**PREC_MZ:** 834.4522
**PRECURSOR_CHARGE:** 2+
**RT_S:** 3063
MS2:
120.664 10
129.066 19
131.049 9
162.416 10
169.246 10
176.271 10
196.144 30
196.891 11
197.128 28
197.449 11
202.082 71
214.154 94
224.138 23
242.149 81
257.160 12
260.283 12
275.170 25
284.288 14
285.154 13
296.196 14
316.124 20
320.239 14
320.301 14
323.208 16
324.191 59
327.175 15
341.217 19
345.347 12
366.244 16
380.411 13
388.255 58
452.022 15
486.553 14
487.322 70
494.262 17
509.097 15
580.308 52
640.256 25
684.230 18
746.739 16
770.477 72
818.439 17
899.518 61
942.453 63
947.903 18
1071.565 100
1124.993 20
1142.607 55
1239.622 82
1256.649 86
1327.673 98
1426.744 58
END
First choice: QIVANAGDEPSVVLQK
Conf.: confident, 99%
Mods: none
Formula: C72H122N20O25
Error: +0.5 ppm
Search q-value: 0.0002
Protein: Chaperonin GroEL (groEL, A0A2K8U353)
Location: 453-468
Taxon: Candidatus Thiodictyon
Assigned peaks:
mz,ion
129.066,internal AG
214.154,a2
224.138,b2-H2O
242.149,b2
257.160,y2-H2O
275.170,y2
285.154,internal VAN
323.208,b3-H2O
324.191,b3-NH3
341.217,b3
388.255,y3
487.322,y4
580.308,b6-NH3
770.477,y7
899.518,y8
1071.565,y10
1142.607,y11
1239.622,y12-NH3
1256.649,y12
1327.673,y13
1426.744,y14

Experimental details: Origin (species): Candidatus Thiodictyon syntrophicum str. Cad16. Digestion enzyme: trypsin. The measurements used Q Exactive as the mass spectrometer and HCD for fragmentation.